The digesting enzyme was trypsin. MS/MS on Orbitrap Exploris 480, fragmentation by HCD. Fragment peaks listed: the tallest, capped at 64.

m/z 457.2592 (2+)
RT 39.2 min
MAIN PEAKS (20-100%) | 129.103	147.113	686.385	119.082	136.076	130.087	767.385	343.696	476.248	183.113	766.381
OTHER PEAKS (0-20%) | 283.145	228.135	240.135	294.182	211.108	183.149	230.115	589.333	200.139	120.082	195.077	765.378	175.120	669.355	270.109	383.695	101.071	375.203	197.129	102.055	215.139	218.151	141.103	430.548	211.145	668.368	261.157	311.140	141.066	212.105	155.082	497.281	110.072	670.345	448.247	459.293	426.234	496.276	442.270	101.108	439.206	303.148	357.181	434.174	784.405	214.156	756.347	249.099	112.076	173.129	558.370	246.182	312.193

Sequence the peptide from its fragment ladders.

The precursor ion at m/z 457.2592 carries charge 2+, so its neutral mass is 912.504 Da.

y ladder, starting at 19.018 for water plus a proton, read from the C-terminus:
y1 147.113: +128.095 = K
y2 261.157: +114.044 = N
y3 375.203: +114.046 = N
y4 476.248: +101.045 = T
y5 589.333: +113.085 = L/I
y6 686.385: +97.052 = P
MH+ - last y ion: 227.13 = perhaps A + R, or L/I + N, or Q + V (order unknown)

Together the steps give [227.13 Da]PLTNNK, with each open stretch written as its mass. Leu and Ile weigh the same, so both are written L.

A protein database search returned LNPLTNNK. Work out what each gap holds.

The gap of 227.13 is LN, calculated 227.127.
Whole peptide: calculated 912.503 Da, measured 912.504.

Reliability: 99%
Peak identities: 147.113 -> y1, 261.157 -> y2, 375.203 -> y3, 476.248 -> y4, 589.333 -> y5, 686.385 -> y6, 343.696 -> y6++, 228.135 -> b2, 129.103 -> y1-H2O, 130.087 -> y1-NH3, 230.115 -> y4-NH3++, 669.355 -> y6-NH3, 211.108 -> b2-NH3, 200.139 -> a2, 294.182 -> internal PLT-H2O, 312.193 -> internal PLT, 426.234 -> internal NPLT, 101.108 -> imm K